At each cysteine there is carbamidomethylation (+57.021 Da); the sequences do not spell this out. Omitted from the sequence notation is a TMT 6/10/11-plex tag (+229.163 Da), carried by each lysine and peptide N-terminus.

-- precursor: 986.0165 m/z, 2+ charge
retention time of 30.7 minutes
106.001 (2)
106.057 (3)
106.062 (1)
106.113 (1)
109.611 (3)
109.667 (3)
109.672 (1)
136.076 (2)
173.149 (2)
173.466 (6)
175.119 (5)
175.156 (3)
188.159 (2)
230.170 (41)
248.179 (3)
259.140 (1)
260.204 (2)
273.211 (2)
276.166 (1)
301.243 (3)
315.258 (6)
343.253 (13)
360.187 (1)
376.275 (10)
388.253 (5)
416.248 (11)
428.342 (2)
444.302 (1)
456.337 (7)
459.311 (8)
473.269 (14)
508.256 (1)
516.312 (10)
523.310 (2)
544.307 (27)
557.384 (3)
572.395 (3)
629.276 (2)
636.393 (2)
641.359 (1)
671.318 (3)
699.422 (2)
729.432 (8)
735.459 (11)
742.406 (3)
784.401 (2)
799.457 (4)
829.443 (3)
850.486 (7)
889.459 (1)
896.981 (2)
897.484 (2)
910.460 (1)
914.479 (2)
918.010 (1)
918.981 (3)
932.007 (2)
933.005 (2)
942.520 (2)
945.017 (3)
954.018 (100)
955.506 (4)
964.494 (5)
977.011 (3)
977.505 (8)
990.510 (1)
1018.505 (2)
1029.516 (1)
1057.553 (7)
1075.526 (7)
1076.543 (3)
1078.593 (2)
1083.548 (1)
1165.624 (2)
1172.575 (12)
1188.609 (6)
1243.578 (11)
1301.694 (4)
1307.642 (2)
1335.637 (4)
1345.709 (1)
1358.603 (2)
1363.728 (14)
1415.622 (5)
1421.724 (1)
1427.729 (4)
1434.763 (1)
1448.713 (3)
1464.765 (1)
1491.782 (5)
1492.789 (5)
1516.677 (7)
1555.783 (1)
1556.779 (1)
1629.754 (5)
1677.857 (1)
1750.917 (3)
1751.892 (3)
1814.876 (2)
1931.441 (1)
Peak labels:
| m/z | ion |
|---|---|
| 376.28 | y1 +K |
| 523.31 | y2 +M[Oxidation] |
| 636.39 | y3 +L |
| 799.46 | y4 +Y |
| 914.48 | y5 +D |
| 1029.52 | y6 +D |
| 1427.73 | y10 |
| 1555.78 | y12 +GA |
| 416.25 | b1 +W |
| 473.27 | b2 +G |
| 544.31 | b3 +A |
| 641.36 | b4 +P |
| 742.41 | b5 +T |
| 829.44 | b6 +S |
| 942.52 | b7 +L |
| 1057.55 | b8 +D |
| 1172.58 | b9 +D |
| 1335.64 | b10 +Y |
| 1448.71 | b11 +L |
| 459.31 | y2-CH4SO |
| 572.40 | y3-CH4SO |
| 735.46 | y4-CH4SO |
| 850.49 | y5-CH4SO |
| 1078.59 | y7-CH4SO |
| 1165.62 | y8-CH4SO |
| 1363.73 | y10-CH4SO |
| 1434.76 | y11-CH4SO |
| 1491.78 | y12-CH4SO |
| 388.25 | a1 |
| 516.31 | a3 |
| 1307.64 | a10 |
| 954.02 | prec-CH4SO 2+ |
| 977.01 | prec-H2O 2+ |
| 977.51 | prec-NH3 2+ |
| 629.28 | int(PTSLDD) |
| 136.08 | immonium Y |
| 230.17 | tag ion |
| 1492.79 | y12-CH4SO isotope |
| 1556.78 | y12 isotope |
Best hit: WGAPTSLDDYLM[Oxidation]K
Assignment confidence: secure, 99%
PTMs: oxidation on M12; Molecular formula: C84[13C]8H141N17[15N]2O26S; Intensity explained: 65%; From protein: Hydrolase-like protein (CTHT_0049390, G0SB94); Position in protein: 593-605

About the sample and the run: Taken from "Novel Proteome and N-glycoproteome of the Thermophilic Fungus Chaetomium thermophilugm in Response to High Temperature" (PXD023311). Biological source: Thermochaetoides thermophila. Recorded for this sample: strain: CGMCC 3.17990; material: mycelium; medium: CCM medium; time: 3 days growth; temperature: 30, 50 and 55 °C mixed in one TMT set; fraction: 9. Proteins were subjected to digestion with trypsin. Fragment spectra were generated by HCD and measured on Q Exactive Plus.